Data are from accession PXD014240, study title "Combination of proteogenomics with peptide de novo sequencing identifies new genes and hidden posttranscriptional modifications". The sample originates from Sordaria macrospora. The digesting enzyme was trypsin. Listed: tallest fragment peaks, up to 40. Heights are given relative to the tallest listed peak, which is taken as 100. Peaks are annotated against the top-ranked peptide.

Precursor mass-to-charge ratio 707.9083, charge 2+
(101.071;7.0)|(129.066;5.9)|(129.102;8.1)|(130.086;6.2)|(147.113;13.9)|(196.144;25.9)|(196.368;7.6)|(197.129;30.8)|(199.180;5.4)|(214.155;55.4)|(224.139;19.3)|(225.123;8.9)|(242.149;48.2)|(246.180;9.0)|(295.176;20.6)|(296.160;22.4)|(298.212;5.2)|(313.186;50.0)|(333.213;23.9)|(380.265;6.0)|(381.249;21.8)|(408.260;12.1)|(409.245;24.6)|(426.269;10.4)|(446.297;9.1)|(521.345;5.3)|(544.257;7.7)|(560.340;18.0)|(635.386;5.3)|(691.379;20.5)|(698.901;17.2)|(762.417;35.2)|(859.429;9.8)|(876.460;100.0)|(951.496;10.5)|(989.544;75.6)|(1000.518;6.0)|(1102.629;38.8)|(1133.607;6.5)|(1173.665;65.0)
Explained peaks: 101.07 a1 | 129.10 y1-H2O | 130.09 y1-NH3 | 147.11 y1 | 214.16 a2 | 224.14 b2-H2O | 225.12 b2-NH3 | 242.15 b2 | 246.18 y2 | 295.18 b3-H2O | 296.16 b3-NH3 | 298.21 internal LAL | 313.19 b3 | 333.21 y3 | 408.26 b4-H2O | 409.25 b4-NH3 | 426.27 b4 | 446.30 y4 | 521.35 b5-H2O | 560.34 y5 | 635.39 b6-H2O | 691.38 y6 | 698.90 precursor-H2O^2+ | 762.42 y7 | 859.43 y8-NH3 | 876.46 y8 | 989.54 y9 | 1102.63 y10 | 1173.67 y11
Proposed peptide: QLALLNAMNLSVK
Estimated probability: 99%
PTMs: none; Chemical formula: C62H111N17O18S